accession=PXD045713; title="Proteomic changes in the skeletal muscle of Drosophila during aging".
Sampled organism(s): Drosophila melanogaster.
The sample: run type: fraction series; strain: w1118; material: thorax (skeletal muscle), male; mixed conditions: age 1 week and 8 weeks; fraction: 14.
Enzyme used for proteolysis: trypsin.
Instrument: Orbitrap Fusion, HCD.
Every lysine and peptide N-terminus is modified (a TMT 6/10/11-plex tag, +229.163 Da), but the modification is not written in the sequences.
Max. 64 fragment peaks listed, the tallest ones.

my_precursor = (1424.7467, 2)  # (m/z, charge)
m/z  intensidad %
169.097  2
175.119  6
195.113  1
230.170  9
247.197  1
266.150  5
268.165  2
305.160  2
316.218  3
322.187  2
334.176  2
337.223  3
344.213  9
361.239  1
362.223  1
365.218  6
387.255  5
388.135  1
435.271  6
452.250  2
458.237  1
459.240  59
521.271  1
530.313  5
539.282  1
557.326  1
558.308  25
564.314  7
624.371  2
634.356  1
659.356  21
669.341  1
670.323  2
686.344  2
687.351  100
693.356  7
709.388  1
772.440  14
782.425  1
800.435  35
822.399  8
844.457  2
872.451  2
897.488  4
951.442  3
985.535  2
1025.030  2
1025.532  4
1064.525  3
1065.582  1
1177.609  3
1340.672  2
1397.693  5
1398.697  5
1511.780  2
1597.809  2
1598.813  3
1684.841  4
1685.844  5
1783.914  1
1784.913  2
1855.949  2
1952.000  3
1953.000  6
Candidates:
- NDVELPPAVSSLGYLLEEEELFR (99%)
Modifications: only the fixed ones | Calculated mass: 2847.4745 Da | Error: +1.5 ppm | Matched intensity: 93% | Backbone bonds with an ion: 20 of 22 | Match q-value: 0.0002 | Precursor neutral mass: 2847.479 Da | Order not shown by the fragments: P7-A8, S11-L12
Marked peaks:
y1 175.12
y2 322.19
y3 435.27
y4 564.31
y5 693.36
y6 822.40
y7 951.44
y8 1064.53
y9 1177.61
y10 1340.67
y11 1397.69
y13 1597.81
y14 1684.84
y15 1783.91
y17 1952.00
y18^2 1025.03
b1 344.21
b2 459.24
b3 558.31
b4 687.35
b5 800.44
b6 897.49
b8 1065.58
y2-NH3 305.16
b4-H2O 669.34
b4-NH3 670.32
b5-H2O 782.43
a1 316.22
a3 530.31
a4 659.36
a5 772.44
int PA 169.10
int PP 195.11
int PPA 266.15
int PAV 268.17
int LGY 334.18
int PPAV 365.22
int EEE 388.14
int PPAVS 452.25
int PPAVSS 539.28
tag ion 230.17
y18^2 isotope 1025.53
y11 isotope 1398.70
y13 isotope 1598.81
y14 isotope 1685.84
y15 isotope 1784.91
y17 isotope 1953.00